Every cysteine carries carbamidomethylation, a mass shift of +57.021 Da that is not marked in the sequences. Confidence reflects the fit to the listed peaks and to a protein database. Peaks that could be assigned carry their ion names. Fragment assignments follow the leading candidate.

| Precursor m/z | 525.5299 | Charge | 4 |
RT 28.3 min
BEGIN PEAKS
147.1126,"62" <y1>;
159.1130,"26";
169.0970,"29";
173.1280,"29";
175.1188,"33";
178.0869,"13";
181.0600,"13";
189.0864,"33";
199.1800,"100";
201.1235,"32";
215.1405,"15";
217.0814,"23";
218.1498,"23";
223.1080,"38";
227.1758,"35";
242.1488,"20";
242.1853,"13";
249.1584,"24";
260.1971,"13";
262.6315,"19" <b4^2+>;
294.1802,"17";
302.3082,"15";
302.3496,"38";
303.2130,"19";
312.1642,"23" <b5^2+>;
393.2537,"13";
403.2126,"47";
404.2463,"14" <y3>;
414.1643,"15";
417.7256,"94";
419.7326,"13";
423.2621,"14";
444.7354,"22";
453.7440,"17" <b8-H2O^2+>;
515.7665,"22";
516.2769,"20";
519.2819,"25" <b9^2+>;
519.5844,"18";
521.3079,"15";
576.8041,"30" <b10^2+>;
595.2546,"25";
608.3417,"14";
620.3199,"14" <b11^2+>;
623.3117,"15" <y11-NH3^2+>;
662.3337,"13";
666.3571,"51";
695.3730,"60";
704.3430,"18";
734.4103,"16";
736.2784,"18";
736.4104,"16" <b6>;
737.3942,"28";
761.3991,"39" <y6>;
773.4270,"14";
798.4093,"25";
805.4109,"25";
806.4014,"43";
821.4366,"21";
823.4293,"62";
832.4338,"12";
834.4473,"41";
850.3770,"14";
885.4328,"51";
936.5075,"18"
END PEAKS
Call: RTEHVITSLDSVDEIKEK (almost certain, 99%)
Modifications: none
Calculated monoisotopic mass: 2098.0906 Da
Bond coverage: 9 of 17
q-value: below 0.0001
Apparently also in the isolation window: LLQSSGAVFK (2+), giving b2 227.1758, y2 294.1802, y5 521.3079, y6 608.3417, y7 695.3730, y8 823.4293, y9 936.5075

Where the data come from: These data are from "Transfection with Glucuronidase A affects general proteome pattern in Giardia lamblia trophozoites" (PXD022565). Biological source: Giardia duodenalis assemblage B. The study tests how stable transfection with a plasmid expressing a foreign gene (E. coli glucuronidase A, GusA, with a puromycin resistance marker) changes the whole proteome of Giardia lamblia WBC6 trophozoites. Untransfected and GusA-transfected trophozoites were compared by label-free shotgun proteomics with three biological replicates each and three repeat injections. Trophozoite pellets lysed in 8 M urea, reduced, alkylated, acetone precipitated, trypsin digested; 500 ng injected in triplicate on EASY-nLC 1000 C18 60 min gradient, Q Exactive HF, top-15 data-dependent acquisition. Conditions of this sample: strain: WBC6; material: trophozoites; genotype: wild type (untransfected); medium: modified TYI-S-33. Digestion of the proteins employed trypsin. Fragmentation by HCD; spectra measured on Q Exactive HF.